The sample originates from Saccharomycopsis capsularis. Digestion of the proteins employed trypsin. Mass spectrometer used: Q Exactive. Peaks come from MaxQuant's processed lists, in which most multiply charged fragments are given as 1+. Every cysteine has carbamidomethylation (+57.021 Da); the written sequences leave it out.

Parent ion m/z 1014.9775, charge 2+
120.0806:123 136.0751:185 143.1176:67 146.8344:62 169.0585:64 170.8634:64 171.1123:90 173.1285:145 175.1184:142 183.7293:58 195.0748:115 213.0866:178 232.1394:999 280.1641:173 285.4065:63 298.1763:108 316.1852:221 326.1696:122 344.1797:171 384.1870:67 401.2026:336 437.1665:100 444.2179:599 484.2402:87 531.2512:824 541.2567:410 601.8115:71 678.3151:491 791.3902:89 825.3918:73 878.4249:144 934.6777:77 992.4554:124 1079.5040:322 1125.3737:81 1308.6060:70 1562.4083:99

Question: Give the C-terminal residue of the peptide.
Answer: That is arginine (R).

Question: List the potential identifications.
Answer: [+42.0106]-TSIGTGYDLSNSIFSPDGR
Confidence: almost certain, 99%
Also possible: none

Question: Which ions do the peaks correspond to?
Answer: {"120.0806": "immonium F", "136.0751": "immonium Y", "143.1176": "internal-IG-28", "171.1123": "internal-IG", "175.1184": "y1", "213.0866": "b2-18", "232.1394": "y2", "316.1852": "a3", "326.1696": "b3-18", "344.1797": "b3", "401.2026": "b4", "437.1665": "internal-TGYD", "444.2179": "y4", "484.2402": "b5-18", "531.2512": "y5", "541.2567": "b6-18", "678.3151": "y6", "791.3902": "y7", "878.4249": "y8", "1079.5040": "y10"}

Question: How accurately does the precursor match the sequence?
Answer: Against the calculated m/z of 1014.9791, the error is -1.6 ppm.

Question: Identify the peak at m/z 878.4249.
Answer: At m/z 878.4249: y8, corresponding to the last 8 residues (SIFSPDGR), charge 1+.